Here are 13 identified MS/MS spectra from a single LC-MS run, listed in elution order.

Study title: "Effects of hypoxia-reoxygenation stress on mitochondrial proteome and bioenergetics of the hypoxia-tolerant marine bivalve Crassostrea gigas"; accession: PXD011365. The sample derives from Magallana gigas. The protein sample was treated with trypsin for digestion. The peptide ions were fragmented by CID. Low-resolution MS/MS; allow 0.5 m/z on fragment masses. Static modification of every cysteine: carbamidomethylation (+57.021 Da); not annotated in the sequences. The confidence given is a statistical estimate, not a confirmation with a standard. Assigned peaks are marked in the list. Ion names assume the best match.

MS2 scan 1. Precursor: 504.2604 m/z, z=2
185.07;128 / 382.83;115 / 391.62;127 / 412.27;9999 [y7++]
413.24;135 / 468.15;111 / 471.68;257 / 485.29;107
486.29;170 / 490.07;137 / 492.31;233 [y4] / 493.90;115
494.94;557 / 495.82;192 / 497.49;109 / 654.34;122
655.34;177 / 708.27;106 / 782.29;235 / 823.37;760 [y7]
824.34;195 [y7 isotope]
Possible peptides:
* ALPAYSETR, highly likely
Stretches of unproven order: A1-L2, P3-Y5, S6-R9

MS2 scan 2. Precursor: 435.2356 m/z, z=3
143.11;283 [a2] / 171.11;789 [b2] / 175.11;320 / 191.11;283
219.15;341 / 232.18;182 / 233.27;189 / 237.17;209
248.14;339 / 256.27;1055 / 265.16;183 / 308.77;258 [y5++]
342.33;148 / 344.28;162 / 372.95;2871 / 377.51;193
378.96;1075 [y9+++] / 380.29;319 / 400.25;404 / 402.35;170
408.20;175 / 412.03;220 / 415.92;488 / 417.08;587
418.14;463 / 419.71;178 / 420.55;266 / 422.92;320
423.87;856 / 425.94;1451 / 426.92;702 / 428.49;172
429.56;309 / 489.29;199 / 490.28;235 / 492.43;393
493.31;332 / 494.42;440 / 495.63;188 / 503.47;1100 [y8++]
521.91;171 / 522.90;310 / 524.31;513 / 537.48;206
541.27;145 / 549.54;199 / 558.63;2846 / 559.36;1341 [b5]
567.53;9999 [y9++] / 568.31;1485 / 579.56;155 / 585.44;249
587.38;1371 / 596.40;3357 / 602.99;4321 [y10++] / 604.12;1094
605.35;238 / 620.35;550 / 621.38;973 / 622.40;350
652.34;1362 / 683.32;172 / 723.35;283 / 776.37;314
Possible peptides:
* VAQEMEVKIEK, highly likely
Stretches of unproven order: E4-M5, V7-K11

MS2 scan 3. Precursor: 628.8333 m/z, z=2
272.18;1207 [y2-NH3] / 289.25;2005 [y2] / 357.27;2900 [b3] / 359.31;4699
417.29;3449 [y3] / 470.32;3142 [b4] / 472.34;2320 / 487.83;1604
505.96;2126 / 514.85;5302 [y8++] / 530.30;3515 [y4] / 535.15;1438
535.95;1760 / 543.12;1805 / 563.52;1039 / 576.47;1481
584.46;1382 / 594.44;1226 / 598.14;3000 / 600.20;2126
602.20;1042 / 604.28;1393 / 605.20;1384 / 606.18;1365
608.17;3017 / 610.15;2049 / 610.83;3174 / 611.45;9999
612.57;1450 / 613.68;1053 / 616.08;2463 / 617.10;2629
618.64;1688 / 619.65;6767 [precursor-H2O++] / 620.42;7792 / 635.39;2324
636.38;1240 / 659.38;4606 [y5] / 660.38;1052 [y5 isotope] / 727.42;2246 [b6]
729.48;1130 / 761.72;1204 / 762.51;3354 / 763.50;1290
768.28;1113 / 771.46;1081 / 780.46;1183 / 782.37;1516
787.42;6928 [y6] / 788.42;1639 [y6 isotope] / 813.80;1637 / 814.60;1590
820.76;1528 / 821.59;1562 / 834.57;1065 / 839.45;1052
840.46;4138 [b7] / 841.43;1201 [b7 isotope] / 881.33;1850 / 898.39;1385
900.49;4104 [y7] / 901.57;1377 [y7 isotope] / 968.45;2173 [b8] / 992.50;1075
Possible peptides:
* DLQIQELQNR, almost certain
Stretches of unproven order: D1-L2, N9-R10

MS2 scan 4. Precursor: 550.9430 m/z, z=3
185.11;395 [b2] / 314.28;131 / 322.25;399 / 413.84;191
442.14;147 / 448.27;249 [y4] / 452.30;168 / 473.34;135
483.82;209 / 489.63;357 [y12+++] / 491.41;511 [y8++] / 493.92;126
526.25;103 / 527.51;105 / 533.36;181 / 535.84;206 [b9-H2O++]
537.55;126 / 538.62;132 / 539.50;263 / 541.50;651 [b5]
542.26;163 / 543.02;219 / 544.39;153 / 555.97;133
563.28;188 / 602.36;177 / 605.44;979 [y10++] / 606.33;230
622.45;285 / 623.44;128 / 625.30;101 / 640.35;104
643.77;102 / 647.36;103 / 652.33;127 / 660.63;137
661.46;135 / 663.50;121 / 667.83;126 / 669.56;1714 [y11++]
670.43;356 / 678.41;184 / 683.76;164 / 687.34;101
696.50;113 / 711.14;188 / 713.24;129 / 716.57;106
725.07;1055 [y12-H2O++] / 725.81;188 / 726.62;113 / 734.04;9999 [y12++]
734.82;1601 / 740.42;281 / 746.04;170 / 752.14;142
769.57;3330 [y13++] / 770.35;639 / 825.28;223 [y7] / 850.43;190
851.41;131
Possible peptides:
* LAEQVERFDDMVAK, almost certain
Stretches of unproven order: F8-D10, M11-K14

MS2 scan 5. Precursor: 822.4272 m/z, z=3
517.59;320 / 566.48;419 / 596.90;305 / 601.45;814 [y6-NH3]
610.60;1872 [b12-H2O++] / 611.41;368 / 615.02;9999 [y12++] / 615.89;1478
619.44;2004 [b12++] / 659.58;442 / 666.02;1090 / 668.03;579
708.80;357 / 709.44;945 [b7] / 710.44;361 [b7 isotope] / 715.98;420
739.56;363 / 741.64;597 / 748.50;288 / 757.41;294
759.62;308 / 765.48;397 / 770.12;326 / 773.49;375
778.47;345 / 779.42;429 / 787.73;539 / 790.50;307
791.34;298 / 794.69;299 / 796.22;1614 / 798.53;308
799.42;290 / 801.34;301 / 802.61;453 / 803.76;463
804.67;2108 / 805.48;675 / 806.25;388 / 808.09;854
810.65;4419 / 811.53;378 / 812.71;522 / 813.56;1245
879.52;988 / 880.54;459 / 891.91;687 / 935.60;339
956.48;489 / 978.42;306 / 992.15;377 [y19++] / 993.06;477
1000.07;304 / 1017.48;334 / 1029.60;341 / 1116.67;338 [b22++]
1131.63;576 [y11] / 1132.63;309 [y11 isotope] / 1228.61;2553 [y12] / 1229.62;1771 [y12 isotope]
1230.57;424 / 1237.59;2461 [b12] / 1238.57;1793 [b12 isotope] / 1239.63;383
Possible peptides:
* GGRPDLLPENSTPPPTFAEAIASK, highly likely
Stretches of unproven order: G1-D5, P8-T12, P14-A22, S23-K24

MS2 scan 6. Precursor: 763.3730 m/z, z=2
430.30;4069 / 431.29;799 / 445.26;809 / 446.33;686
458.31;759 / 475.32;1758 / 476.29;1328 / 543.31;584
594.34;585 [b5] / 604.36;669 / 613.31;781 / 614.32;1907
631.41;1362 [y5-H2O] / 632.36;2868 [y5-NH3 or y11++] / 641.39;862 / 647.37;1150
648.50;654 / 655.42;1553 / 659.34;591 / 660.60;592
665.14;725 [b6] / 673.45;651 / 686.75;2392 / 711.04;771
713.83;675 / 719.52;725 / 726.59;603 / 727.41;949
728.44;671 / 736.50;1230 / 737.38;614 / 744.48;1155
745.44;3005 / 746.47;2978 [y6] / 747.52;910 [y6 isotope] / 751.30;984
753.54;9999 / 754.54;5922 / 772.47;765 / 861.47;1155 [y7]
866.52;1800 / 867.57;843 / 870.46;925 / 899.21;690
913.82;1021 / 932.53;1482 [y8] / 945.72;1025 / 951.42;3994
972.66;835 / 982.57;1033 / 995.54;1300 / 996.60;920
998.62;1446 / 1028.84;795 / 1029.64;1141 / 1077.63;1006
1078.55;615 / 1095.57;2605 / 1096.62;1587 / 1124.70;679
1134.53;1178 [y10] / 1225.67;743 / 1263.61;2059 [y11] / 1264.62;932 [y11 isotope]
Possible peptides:
* YVESDADPELLFK, highly likely
Stretches of unproven order: Y1-V2, S4-D5, P8-K13

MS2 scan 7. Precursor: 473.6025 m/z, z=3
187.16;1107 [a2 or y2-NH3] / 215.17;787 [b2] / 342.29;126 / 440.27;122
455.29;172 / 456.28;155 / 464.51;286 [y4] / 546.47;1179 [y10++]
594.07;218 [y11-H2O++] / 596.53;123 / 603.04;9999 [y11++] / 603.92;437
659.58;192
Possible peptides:
* TLLGKLESLEMGK, highly likely
Stretches of unproven order: T1-L2, G4-L9, E10-K13

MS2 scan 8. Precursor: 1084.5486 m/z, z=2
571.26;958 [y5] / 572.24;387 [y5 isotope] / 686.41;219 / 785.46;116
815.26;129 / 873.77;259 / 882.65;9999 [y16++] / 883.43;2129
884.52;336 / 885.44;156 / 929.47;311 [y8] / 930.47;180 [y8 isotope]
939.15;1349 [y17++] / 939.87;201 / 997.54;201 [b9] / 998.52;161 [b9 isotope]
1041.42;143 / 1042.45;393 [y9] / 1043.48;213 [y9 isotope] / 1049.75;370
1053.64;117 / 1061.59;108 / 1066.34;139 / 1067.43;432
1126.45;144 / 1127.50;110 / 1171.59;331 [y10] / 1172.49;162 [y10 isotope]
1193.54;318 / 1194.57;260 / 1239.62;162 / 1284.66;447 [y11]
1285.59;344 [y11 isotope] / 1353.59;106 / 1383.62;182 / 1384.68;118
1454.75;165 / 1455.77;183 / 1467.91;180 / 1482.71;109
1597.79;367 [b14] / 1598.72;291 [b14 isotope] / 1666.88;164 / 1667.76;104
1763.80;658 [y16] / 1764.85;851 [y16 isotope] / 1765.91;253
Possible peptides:
* YQIPPDAVLELNEDPEVAR, almost certain
Stretches of unproven order: Y1-Q2, P4-V8, N12-D14, P15-R19

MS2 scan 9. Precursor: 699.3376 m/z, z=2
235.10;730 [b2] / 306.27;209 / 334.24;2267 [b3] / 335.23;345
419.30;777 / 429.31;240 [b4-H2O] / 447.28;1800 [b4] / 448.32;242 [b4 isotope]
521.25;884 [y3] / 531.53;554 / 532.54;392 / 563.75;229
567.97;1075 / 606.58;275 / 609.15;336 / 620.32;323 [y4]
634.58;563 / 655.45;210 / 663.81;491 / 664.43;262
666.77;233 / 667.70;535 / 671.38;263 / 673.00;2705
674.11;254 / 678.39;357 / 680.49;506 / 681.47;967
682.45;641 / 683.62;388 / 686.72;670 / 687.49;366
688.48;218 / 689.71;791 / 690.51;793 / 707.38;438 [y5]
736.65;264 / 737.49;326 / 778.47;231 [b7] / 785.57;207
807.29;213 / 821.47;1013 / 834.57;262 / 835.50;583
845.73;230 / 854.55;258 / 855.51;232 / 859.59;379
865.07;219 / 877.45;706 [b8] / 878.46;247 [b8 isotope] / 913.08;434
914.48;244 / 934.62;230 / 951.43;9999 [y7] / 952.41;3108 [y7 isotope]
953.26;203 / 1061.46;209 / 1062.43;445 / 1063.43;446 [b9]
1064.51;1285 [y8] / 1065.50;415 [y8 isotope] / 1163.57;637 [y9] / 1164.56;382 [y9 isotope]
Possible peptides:
* SM(ox)VLPFSVWCR, almost certain
Stretches of unproven order: S1-M2, P5-F6, C10-R11

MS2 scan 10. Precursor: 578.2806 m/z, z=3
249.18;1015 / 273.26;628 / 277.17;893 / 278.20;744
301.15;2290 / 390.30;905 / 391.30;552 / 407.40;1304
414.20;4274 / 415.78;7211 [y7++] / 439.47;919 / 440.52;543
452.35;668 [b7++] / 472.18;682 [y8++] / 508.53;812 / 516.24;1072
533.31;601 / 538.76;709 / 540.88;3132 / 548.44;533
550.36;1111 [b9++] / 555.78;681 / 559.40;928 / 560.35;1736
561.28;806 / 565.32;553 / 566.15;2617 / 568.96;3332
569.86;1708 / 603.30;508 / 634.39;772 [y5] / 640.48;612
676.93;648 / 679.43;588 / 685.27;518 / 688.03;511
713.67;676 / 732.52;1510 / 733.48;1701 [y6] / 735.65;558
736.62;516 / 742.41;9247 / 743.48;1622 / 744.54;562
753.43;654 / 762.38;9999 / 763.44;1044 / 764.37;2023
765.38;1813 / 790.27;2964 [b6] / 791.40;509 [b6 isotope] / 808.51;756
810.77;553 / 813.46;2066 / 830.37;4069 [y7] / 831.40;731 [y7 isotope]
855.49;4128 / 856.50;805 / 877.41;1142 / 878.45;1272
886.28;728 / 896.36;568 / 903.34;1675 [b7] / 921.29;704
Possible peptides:
* YNYGYEIPVDVLCK, highly likely
Stretches of unproven order: Y1-E6, D10-K14

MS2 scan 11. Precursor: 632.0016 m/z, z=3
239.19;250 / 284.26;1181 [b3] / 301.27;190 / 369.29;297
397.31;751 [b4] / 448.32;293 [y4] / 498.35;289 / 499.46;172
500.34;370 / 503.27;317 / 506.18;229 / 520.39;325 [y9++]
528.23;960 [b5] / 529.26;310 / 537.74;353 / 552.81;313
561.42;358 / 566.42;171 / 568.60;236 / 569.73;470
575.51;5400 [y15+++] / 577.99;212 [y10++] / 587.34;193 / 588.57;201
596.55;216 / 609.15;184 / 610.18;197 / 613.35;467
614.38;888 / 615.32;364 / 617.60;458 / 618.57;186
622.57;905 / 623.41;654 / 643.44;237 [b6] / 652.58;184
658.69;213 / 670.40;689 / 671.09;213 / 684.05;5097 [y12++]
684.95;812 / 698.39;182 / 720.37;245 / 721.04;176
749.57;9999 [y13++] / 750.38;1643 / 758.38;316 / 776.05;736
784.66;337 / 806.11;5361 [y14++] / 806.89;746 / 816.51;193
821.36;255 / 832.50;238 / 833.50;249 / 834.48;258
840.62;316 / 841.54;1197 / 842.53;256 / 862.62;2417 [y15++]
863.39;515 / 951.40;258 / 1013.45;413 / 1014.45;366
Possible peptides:
* GILLMDPDNQIHVFPGK, almost certain
Stretches of unproven order: G1-I2, N9-V13, F14-K17

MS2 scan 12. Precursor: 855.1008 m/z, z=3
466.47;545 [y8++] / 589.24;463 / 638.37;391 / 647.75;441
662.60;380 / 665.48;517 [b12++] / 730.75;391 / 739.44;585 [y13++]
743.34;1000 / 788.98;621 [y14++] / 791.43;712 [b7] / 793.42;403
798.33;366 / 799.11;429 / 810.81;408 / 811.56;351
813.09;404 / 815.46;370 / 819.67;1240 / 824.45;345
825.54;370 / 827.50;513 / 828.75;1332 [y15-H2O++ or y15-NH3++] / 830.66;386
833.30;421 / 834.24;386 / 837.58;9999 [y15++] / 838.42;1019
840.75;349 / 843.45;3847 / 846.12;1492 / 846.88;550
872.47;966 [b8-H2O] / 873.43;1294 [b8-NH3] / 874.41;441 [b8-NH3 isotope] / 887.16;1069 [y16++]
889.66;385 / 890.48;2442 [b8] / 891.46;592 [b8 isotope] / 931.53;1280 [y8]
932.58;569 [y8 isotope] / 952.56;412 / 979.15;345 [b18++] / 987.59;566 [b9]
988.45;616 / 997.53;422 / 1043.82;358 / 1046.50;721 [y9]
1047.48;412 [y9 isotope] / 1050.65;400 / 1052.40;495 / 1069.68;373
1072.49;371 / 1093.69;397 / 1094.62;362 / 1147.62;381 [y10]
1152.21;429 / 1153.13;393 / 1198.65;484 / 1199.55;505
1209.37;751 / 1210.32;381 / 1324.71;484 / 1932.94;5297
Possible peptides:
* LGELNTYVPVNESTDPLNEAFIK, highly likely
Stretches of unproven order: L1-Y7, N11-E12, P16-N18, E19-K23

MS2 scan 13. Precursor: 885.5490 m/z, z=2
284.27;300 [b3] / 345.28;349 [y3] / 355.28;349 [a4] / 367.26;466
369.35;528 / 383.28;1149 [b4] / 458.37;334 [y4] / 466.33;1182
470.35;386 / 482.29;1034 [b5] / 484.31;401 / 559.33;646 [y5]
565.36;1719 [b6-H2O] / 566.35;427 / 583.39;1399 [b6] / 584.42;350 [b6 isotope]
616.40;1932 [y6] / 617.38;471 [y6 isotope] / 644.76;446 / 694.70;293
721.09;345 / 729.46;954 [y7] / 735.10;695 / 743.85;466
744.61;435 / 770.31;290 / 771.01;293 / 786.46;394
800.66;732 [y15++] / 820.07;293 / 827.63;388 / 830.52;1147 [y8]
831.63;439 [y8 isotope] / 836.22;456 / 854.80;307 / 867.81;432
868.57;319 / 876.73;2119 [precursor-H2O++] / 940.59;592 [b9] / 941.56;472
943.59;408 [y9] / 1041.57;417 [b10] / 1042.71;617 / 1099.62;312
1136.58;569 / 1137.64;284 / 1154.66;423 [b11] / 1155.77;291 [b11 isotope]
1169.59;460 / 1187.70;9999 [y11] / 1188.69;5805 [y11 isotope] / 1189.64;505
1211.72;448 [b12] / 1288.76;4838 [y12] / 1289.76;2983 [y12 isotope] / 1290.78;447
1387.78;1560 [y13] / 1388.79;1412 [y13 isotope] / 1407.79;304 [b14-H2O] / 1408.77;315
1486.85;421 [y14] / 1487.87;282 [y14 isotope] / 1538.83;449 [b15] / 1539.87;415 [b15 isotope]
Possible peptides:
* VAIVVTPFLTLGTILGR, almost certain
Stretches of unproven order: V1-A2, P7-F8, G16-R17